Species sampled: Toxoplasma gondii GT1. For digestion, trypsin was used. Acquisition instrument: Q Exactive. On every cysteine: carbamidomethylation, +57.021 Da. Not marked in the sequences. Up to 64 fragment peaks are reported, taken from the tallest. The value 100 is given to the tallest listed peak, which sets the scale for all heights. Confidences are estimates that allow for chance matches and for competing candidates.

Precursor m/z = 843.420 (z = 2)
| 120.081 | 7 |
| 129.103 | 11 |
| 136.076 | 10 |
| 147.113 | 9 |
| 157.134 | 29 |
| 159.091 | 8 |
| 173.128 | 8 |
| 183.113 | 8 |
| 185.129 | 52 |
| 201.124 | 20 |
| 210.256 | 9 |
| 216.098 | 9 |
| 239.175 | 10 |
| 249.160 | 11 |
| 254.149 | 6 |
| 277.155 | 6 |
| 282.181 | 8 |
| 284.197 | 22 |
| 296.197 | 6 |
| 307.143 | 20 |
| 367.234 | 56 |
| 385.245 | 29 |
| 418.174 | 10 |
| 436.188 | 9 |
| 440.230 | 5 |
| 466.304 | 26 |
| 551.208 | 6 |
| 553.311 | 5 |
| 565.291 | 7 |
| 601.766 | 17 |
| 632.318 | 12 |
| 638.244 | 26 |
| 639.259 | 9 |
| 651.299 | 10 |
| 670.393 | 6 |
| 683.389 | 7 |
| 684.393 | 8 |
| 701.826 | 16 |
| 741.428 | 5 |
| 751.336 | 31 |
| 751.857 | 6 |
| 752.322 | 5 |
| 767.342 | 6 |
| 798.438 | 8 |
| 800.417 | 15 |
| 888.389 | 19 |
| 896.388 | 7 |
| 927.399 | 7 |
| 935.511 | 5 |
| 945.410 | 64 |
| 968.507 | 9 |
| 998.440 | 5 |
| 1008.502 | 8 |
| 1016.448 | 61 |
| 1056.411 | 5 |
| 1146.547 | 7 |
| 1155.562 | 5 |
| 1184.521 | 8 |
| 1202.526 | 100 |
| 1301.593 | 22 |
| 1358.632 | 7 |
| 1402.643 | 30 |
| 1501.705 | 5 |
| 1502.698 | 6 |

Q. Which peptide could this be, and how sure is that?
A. ALVTVWAGHLSDECK
Match probability: 99%
Close rivals: none

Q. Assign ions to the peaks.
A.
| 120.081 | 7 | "?"
| 129.103 | 11 | "y1-H2O"
| 136.076 | 10 | "?"
| 147.113 | 9 | "y1"
| 157.134 | 29 | "a2"
| 159.091 | 8 | "imm. W"
| 173.128 | 8 | "int. VT-CO"
| 183.113 | 8 | "int. VT-H2O"
| 185.129 | 52 | "b2"
| 201.124 | 20 | "int. VT"
| 210.256 | 9 | "?"
| 216.098 | 9 | "?"
| 239.175 | 10 | "?"
| 249.160 | 11 | "?"
| 254.149 | 6 | "?"
| 277.155 | 6 | "?"
| 282.181 | 8 | "?"
| 284.197 | 22 | "b3"
| 296.197 | 6 | "?"
| 307.143 | 20 | "y2"
| 367.234 | 56 | "b4-H2O"
| 385.245 | 29 | "b4"
| 418.174 | 10 | "y3-H2O"
| 436.188 | 9 | "y3"
| 440.230 | 5 | "?"
| 466.304 | 26 | "b5-H2O"
| 551.208 | 6 | "y4"
| 553.311 | 5 | "?"
| 565.291 | 7 | "?"
| 601.766 | 17 | "y10 2+"
| 632.318 | 12 | "?"
| 638.244 | 26 | "y5"
| 639.259 | 9 | "?"
| 651.299 | 10 | "y11 2+"
| 670.393 | 6 | "b6"
| 683.389 | 7 | "?"
| 684.393 | 8 | "?"
| 701.826 | 16 | "y12 2+"
| 741.428 | 5 | "b7"
| 751.336 | 31 | "y6"
| 751.857 | 6 | "?"
| 752.322 | 5 | "?"
| 767.342 | 6 | "?"
| 798.438 | 8 | "?"
| 800.417 | 15 | "?"
| 888.389 | 19 | "y7"
| 896.388 | 7 | "?"
| 927.399 | 7 | "y8-H2O"
| 935.511 | 5 | "b9"
| 945.410 | 64 | "y8"
| 968.507 | 9 | "?"
| 998.440 | 5 | "y9-H2O"
| 1008.502 | 8 | "?"
| 1016.448 | 61 | "y9"
| 1056.411 | 5 | "?"
| 1146.547 | 7 | "?"
| 1155.562 | 5 | "?"
| 1184.521 | 8 | "y10-H2O"
| 1202.526 | 100 | "y10"
| 1301.593 | 22 | "y11"
| 1358.632 | 7 | "?"
| 1402.643 | 30 | "y12"
| 1501.705 | 5 | "y13"
| 1502.698 | 6 | "y13 M+1"

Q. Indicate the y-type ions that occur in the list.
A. y1, y2, y3, y4, y5, y6, y7, y8, y9, y10, y11, y12 and y13.

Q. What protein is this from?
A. Ribosomal protein RPL3 (TGGT1_227360, A0A125YQV1), residues 101 to 115.

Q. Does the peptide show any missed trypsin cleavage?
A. Missed sites: 0.

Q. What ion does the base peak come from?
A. mz=1202.526; ion=y10; description=the last 10 residues (WAGHLSDECK), charge 1+